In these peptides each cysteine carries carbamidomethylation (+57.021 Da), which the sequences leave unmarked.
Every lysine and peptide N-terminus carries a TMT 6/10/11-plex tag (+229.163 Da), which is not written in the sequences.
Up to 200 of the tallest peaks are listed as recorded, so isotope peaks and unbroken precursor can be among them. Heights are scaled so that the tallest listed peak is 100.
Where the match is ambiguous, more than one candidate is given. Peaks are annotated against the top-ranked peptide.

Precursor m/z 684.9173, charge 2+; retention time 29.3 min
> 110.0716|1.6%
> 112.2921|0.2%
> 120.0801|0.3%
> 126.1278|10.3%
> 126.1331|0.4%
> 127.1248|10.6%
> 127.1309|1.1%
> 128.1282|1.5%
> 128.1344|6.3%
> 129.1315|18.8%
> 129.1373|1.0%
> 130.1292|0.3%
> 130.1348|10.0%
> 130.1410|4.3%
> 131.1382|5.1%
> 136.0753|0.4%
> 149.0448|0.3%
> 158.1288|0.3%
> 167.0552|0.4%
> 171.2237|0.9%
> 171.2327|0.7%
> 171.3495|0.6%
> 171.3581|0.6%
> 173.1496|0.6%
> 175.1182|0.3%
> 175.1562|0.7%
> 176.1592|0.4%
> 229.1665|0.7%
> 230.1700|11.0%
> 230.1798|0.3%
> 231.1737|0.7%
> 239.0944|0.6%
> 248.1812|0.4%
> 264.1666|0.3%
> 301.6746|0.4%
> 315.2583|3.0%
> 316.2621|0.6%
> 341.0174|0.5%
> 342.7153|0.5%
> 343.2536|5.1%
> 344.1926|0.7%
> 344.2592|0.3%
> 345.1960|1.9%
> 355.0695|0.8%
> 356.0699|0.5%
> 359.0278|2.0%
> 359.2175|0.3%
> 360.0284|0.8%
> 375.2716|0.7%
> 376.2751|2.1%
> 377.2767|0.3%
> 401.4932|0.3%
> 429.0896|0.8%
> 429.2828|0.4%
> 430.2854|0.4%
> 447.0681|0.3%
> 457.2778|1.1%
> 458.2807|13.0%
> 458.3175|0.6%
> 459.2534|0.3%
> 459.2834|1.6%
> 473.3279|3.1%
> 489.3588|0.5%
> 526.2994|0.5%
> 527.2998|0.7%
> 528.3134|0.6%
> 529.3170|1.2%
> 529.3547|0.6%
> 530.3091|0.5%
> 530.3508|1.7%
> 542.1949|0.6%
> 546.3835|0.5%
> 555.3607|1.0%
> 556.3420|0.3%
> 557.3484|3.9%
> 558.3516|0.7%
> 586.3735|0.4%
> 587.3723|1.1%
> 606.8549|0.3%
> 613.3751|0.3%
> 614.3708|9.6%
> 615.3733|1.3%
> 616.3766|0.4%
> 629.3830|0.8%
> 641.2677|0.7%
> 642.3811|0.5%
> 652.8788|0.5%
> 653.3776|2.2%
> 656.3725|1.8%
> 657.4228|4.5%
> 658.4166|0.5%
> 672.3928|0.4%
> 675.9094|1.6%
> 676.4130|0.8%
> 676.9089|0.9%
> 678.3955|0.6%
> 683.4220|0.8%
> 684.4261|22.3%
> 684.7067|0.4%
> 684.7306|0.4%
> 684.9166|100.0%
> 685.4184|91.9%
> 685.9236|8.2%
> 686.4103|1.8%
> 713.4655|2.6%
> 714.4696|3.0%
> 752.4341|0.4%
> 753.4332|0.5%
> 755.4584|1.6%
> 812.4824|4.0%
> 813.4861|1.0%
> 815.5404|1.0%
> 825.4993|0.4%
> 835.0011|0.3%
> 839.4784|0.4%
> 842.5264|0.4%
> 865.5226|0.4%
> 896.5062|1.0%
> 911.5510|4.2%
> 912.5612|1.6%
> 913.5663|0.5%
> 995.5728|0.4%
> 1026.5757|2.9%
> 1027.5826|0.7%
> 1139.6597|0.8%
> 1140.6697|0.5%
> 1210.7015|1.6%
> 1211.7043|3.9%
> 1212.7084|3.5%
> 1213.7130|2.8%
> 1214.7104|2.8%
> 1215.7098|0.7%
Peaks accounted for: 376.2751 -> y1 +K | 473.3279 -> y2 +P | 530.3508 -> y3 +G | 587.3723 -> y4 +G | 342.7153 -> y5²⁺ +P | 755.4584 -> y6 +A | 812.4824 -> y7 +G | 911.5510 -> y8 +V | 1026.5757 -> y9 +D | 343.2536 -> b1 +I | 458.2807 -> b2 +D | 557.3484 -> b3 +V | 614.3708 -> b4 +G | 839.4784 -> b7 +APG | 896.5062 -> b8 +G | 315.2583 -> a1 | 529.3547 -> a3 | 586.3735 -> a4 | 675.9094 -> p-H2O²⁺ | 684.9166 -> p²⁺ | 230.1700 -> tag ion | 126.1278 -> tag reporter | 126.1331 -> tag reporter | 127.1248 -> tag reporter | 127.1309 -> tag reporter | 128.1282 -> tag reporter | 128.1344 -> tag reporter | 129.1315 -> tag reporter | 129.1373 -> tag reporter | 130.1292 -> tag reporter | 130.1348 -> tag reporter | 130.1410 -> tag reporter | 131.1382 -> tag reporter | 231.1737 -> tag ion iso1 | 316.2621 -> a1 iso1 | 344.2592 -> b1 iso1 | 377.2767 -> y1 iso1 | 459.2834 -> b2 iso1 | 558.3516 -> b3 iso1 | 615.3733 -> b4 iso1 | 616.3766 -> b4 iso2 | 676.4130 -> p-H2O²⁺ iso1 | 676.9089 -> p-H2O²⁺ iso2 | 685.4184 -> p²⁺ iso1 | 685.9236 -> p²⁺ iso2 | 813.4861 -> y7 iso1 | 912.5612 -> y8 iso1 | 913.5663 -> y8 iso2 | 1027.5826 -> y9 iso1
Peptide call: IDVGAPGGPK [high]
Modified residues: only the fixed ones | Chemical formula: C56[13C]8H107N13[15N]2O17 | Monoisotopic mass: 1367.8178 Da | Share of listed intensity explained: 79% | Bond coverage: 9 of 9 | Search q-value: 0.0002 | Organism: Oceanidesulfovibrio marinus | Order not fixed by the main ion series: none

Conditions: The biological source of the sample is Oceanidesulfovibrio marinus. The sample: run type: fraction series; strain: CS1; material: cells. Digestion of the proteins employed trypsin. The instrument in this experiment was Q Exactive Plus; ions were fragmented by HCD.